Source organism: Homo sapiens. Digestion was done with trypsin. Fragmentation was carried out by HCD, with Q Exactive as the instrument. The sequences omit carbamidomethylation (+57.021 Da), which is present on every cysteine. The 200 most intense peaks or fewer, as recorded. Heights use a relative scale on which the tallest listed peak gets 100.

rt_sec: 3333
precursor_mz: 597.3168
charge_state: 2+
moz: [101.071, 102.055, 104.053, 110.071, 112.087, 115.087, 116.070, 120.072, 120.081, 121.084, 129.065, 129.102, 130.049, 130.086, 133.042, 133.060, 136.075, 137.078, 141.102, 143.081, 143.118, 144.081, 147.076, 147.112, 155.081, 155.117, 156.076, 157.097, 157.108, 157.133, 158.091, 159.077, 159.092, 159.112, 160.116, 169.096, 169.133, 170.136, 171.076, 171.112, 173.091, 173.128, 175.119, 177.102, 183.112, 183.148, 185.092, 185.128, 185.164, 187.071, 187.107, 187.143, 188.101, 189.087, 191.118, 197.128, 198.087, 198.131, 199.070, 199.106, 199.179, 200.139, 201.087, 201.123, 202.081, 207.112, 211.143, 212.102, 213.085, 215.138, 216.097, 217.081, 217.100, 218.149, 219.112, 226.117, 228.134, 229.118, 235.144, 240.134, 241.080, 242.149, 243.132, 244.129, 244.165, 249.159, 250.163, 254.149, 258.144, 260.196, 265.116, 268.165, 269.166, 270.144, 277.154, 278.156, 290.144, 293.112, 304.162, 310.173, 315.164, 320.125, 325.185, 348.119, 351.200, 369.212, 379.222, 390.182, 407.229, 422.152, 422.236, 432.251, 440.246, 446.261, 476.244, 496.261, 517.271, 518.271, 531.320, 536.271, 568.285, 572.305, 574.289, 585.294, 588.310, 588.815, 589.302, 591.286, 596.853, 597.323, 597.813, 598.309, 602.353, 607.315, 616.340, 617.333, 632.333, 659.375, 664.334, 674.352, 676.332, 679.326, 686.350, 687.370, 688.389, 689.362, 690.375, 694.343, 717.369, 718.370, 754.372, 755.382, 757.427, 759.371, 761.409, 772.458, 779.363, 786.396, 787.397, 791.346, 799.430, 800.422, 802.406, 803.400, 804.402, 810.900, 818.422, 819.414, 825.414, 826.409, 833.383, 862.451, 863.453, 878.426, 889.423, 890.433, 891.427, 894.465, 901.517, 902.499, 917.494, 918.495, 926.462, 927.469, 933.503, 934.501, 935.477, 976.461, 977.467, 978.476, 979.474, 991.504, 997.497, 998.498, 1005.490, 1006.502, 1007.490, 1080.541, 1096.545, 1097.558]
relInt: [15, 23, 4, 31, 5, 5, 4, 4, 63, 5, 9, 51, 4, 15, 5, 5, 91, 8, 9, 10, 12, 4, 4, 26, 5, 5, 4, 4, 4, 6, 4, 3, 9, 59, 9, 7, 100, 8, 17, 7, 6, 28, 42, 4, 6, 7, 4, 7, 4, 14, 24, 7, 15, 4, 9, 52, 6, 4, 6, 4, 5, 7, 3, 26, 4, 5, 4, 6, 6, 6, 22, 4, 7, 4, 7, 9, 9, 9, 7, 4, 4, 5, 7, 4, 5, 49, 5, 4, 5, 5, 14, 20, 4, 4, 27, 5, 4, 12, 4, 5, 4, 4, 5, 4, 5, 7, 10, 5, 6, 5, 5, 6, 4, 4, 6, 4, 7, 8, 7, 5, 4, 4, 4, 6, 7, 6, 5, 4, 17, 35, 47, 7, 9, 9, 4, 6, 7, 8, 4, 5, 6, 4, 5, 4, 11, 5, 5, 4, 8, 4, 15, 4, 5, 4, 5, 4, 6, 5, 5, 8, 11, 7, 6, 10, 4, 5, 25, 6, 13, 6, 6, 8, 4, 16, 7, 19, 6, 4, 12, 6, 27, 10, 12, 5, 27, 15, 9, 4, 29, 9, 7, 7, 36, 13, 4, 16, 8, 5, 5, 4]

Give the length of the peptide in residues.
Number of residues: 11.

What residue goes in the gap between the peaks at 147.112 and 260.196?
Between the peaks lies a gap of 113.084, matching leucine or isoleucine (L/I), for which the residue mass is 113.084.

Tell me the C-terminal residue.
Lysine, written K.

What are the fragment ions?
147.112 y1+ +K | 260.196 y2+ +L | 407.229 y3+ +M[Oxidation] | 536.271 y4+ +E | 607.315 y5+ +A | 304.162 y5++ | 754.372 y6+ +F | 825.414 y7+ +A | 926.462 y8+ +T | 997.497 y9+ +A | 197.128 b2+ +PV | 268.165 b3+ +A | 369.212 b4+ +T | 440.246 b5+ +A | 129.102 y1-H2O+ | 130.086 y1-NH3+ | 589.302 y5-H2O+ | 690.375 y6-CH4SO+ | 933.503 y9-CH4SO+ | 351.200 b4-H2O+ | 422.236 b5-H2O+ | 169.133 a2+ | 588.310 p-H2O++ | 226.117 internal-ATA-H2O | 244.129 internal-ATA | 348.119 internal-AEM[Oxidation] | 102.055 imm. E | 104.053 imm. M | 120.081 imm. F | 121.084 imm. F isotope | 170.136 a2+ isotope | 198.131 b2+ isotope | 269.166 b3+ isotope | 588.815 p-H2O++ isotope | 755.382 y6+ isotope | 927.469 y8+ isotope | 934.501 y9-CH4SO+ isotope | 998.498 y9+ isotope

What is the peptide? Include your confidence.
PVATAFAEM[Oxidation]LK [very strong]